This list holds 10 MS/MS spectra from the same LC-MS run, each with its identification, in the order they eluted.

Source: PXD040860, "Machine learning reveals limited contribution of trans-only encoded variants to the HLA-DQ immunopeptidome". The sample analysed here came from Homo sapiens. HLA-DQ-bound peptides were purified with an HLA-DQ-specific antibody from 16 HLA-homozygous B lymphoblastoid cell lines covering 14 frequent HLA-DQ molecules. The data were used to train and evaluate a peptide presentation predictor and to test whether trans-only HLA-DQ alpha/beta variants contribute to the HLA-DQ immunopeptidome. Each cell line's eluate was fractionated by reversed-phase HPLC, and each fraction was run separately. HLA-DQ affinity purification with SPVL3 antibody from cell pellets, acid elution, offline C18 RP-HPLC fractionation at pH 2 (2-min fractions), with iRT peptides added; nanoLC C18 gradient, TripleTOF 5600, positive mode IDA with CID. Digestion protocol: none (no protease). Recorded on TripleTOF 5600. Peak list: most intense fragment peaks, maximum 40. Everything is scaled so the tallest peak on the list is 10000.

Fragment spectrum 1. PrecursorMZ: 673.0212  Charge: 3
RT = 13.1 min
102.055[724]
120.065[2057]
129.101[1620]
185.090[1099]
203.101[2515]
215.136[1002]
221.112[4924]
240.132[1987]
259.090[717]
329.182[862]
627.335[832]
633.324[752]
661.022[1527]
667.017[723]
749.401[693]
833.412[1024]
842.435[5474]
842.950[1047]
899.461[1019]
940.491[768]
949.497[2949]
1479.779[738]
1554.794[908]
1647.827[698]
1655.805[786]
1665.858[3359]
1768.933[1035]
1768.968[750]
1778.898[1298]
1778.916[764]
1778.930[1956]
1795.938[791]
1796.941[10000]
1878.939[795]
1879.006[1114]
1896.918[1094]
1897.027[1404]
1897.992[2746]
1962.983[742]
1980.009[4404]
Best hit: EKAQGQKKVEELEGEITT
Confidence in the match: 90%
Theoretical neutral mass: 2016.0375 Da; Protein: Bone marrow stromal antigen 2 (BST2, Q10589); Order not shown by the fragments: E1-A3, Q4-E13
Fragment ions: 102.055 (a1); 120.065 (y1); 203.101 (y2-H2O); 215.136 (int(IT)); 221.112 (y2); 240.132 (b2-H2O); 259.090 (int(EE)); 329.182 (b3); 667.017 (precursor-H2O+++); 749.401 (b13++); 833.412 (b15-H2O++); 842.435 (b15++); 842.950 (b15++ isotope); 940.491 (b17-H2O++); 949.497 (b17++); 1479.779 (b13-H2O); 1554.794 (b14); 1665.858 (b15-H2O); 1768.933 (a16); 1778.930 (b16-H2O); 1796.941 (b16); 1897.992 (b17)

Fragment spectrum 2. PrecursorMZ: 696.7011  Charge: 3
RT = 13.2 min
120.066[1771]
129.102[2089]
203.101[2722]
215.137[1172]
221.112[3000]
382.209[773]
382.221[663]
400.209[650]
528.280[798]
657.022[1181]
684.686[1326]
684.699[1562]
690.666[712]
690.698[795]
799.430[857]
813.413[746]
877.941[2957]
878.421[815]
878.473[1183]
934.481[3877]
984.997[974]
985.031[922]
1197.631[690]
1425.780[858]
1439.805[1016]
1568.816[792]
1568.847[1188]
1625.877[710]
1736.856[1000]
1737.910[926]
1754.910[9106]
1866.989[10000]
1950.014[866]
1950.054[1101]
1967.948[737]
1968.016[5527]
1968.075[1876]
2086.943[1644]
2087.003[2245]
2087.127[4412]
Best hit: AEKAQGQKKVEELEGEITT
Confidence in the match: 99%
Theoretical neutral mass: 2087.0746 Da; Protein: Bone marrow stromal antigen 2 (BST2, Q10589); Order not shown by the fragments: A1-A4, G6-E11, E12-L13
Fragment ions: 120.066 (y1); 203.101 (y2-H2O); 215.137 (int(IT)); 221.112 (y2); 382.209 (b4-H2O); 400.209 (b4); 528.280 (b5); 690.698 (precursor-H2O+++); 813.413 (b15++); 877.941 (b16++); 934.481 (b17++); 985.031 (b18++); 1197.631 (b11); 1439.805 (b13); 1568.816 (b14); 1625.877 (b15); 1736.856 (b16-H2O); 1737.910 (b16-NH3); 1754.910 (b16)

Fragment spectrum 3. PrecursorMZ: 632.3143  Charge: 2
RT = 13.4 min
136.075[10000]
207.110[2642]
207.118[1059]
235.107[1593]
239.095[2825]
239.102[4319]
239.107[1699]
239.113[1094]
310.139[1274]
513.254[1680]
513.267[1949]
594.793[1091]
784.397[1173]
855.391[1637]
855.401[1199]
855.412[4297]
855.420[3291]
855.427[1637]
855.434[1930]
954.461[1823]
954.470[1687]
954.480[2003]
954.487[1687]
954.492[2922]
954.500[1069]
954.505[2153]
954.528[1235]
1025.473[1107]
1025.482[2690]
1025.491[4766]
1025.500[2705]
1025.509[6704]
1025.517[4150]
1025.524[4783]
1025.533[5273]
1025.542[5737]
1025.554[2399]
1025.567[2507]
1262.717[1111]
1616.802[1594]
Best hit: KSINPDEAVAYG
Confidence in the match: 90%
Theoretical neutral mass: 1262.6143 Da; Order not shown by the fragments: K1-A8
Fragment ions: 136.075 (imm Y); 239.102 (y2); 310.139 (y3); 513.267 (b10++); 594.793 (b11++); 855.420 (b8); 954.487 (b9); 1025.524 (b10)

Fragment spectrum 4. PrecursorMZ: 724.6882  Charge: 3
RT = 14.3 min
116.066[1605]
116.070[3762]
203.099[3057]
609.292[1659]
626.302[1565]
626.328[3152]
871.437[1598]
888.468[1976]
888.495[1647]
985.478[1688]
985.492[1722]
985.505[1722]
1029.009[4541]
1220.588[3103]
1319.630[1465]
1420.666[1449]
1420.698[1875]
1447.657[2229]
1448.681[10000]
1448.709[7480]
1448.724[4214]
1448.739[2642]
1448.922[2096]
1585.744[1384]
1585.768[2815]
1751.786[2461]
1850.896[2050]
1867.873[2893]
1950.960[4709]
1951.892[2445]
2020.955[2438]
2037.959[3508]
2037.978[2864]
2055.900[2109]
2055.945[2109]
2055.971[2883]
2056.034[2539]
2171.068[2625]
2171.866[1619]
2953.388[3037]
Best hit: VPRSGEVYTCQVEHPSVTSP
Confidence in the match: 90%
Theoretical neutral mass: 2171.0317 Da; Order not shown by the fragments: V1-E6, T9-Q11, P15-T18
Fragment ions: 116.070 (y1); 203.099 (y2); 609.292 (b6-NH3); 626.328 (b6); 871.437 (b8-NH3); 888.468 (b8); 985.478 (b18++); 1029.009 (b19++); 1220.588 (b11); 1319.630 (b12); 1420.698 (a13); 1447.657 (y13); 1448.681 (b13); 1585.744 (b14); 1751.786 (b16-H2O); 1850.896 (b17-H2O); 1951.892 (b18-H2O); 2055.945 (y19-NH3)

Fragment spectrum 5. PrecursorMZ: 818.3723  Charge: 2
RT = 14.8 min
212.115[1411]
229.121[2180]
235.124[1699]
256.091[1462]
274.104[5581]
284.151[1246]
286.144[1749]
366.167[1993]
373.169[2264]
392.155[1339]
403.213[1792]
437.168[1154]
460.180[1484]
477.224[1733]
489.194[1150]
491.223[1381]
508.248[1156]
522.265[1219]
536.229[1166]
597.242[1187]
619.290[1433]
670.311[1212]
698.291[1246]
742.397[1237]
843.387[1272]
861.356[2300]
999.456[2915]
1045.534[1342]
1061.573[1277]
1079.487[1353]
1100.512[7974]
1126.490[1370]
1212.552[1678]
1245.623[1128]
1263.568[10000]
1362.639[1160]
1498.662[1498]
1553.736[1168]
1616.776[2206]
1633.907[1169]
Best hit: SGEVYTCQVEHPSVT
Confidence in the match: 90%
Theoretical neutral mass: 1634.7246 Da; Order not shown by the fragments: S1-E3, C7-H11, P12-T15
Fragment ions: 229.121 (int(EV)); 256.091 (b3-H2O); 274.104 (b3); 286.144 (int(GEV)); 373.169 (b4); 403.213 (y4); 460.180 (int(CQVE)); 491.223 (y9-H2O++); 508.248 (a5); 522.265 (y5-H2O); 536.229 (b5); 619.290 (b6-H2O); 999.456 (y9); 1100.512 (y10); 1263.568 (y11); 1362.639 (y12); 1498.662 (b14-H2O)

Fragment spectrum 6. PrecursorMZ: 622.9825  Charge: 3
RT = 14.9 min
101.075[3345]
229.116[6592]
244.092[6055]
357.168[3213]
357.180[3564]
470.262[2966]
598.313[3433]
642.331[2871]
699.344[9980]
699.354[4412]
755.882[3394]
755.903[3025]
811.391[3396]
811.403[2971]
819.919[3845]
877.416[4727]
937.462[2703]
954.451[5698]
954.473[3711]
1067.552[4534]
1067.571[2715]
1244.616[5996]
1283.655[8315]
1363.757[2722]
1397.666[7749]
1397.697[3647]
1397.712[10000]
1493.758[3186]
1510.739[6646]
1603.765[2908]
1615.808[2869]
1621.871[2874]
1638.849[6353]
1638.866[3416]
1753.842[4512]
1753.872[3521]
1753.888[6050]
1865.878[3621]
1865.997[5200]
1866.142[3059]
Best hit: IDQINTDLNLERSHAQ
Confidence in the match: 99%
Theoretical neutral mass: 1865.9232 Da; Protein: Myosin-9 (MYH9, P35579); Order not shown by the fragments: T6-D7, N9-E11, R12-Q16
Fragment ions: 229.116 (b2); 244.092 (int(DQ)); 357.180 (b3); 470.262 (b4); 598.313 (y5); 642.331 (y11++); 699.344 (y12++); 755.882 (y13++); 811.403 (y14-NH3++); 819.919 (y14++); 877.416 (y15++); 937.462 (y8-NH3); 954.473 (y8); 1067.552 (y9); 1283.655 (y11); 1397.666 (y12); 1493.758 (y13-NH3); 1510.739 (y13); 1638.849 (y14); 1753.842 (y15)

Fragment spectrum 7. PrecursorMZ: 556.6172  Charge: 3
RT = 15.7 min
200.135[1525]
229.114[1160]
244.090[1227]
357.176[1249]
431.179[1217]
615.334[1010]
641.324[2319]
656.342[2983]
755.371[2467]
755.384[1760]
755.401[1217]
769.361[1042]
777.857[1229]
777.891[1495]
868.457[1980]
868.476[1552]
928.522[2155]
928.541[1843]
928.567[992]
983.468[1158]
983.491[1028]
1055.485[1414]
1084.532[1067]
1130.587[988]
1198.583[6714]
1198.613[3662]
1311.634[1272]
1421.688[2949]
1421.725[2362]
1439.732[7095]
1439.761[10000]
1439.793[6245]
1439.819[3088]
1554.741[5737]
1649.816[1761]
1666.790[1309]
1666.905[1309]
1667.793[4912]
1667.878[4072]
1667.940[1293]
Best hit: IDQINTDLNLERSH
Confidence in the match: 99%
Theoretical neutral mass: 1666.8275 Da; Protein: Myosin-9 (MYH9, P35579); Order not shown by the fragments: L10-H14
Fragment ions: 229.114 (b2); 357.176 (b3); 641.324 (y5); 656.342 (y11++); 755.384 (y6); 769.361 (y13-NH3++); 777.891 (y13++); 868.457 (y7); 983.491 (y8); 1084.532 (y9); 1198.583 (y10); 1311.634 (y11); 1421.725 (y12-H2O); 1439.732 (y12); 1554.741 (y13)

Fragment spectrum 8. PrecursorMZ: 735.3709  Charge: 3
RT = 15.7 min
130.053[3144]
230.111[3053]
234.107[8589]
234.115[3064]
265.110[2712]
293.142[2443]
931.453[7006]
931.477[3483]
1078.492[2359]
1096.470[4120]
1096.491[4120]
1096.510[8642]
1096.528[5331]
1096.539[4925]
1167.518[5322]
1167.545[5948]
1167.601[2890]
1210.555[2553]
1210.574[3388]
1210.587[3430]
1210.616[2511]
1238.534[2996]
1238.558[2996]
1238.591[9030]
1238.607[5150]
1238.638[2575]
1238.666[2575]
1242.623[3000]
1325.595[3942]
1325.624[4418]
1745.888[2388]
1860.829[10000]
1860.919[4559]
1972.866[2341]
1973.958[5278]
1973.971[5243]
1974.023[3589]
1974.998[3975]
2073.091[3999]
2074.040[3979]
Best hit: TQFVRFDSDAASPRGEPRAP
Confidence in the match: 90%
Theoretical neutral mass: 2203.0770 Da; Protein: HLA class I histocompatibility antigen, C alpha chain (HLA-C, P10321); Order not shown by the fragments: T1-Q2, F3-D9, P13-P17, R18-P20
Fragment ions: 230.111 (int(AAS)); 931.453 (b17++); 1096.510 (b9); 1167.545 (b10); 1210.587 (a11); 1238.591 (b11); 1325.624 (b12); 1974.998 (y18)

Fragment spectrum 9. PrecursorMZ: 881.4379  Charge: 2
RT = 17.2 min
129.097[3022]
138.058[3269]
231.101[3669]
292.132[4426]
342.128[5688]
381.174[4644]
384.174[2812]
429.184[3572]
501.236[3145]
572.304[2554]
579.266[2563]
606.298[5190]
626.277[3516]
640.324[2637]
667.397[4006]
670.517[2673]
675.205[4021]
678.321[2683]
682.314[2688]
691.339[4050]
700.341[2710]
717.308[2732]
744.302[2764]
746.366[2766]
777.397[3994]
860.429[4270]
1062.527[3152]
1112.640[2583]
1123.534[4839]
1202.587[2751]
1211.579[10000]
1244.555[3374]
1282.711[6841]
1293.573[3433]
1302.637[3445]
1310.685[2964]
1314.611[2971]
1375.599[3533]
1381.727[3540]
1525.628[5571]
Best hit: ELNKSINPDEAVAYGAA
Confidence in the match: 90%
Theoretical neutral mass: 1760.8581 Da; Order not shown by the fragments: E1-S5, I6-A11, Y14-A17
Fragment ions: 292.132 (int(AYG)); 342.128 (int(PDE)); 381.174 (y4); 572.304 (b5); 606.298 (b11++); 667.397 (b6-H2O); 691.339 (b13++); 1123.534 (b10-NH3); 1211.579 (b11); 1310.685 (b12); 1381.727 (b13)

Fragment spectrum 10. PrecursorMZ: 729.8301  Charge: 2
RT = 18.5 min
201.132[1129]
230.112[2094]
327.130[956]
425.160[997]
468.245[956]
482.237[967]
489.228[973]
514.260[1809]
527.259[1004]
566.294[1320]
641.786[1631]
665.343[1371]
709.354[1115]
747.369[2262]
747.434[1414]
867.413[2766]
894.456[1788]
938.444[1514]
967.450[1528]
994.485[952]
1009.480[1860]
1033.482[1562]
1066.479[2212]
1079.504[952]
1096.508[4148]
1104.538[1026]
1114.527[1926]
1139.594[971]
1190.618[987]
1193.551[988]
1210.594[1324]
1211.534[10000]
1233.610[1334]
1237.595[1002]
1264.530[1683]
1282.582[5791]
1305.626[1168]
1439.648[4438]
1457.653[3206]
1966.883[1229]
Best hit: DTQFVRFDSDAAS
Confidence in the match: 99%
Theoretical neutral mass: 1457.6423 Da; Order not shown by the fragments: D1-Q3, V5-R6, A12-S13
Fragment ions: 230.112 (y3-H2O); 327.130 (b3-H2O); 641.786 (b11++); 747.369 (b6); 894.456 (b7); 967.450 (y9); 1009.480 (b8); 1079.504 (b9-NH3); 1096.508 (b9); 1114.527 (y10); 1193.551 (b10-H2O); 1211.534 (b10); 1264.530 (b11-H2O); 1282.582 (b11)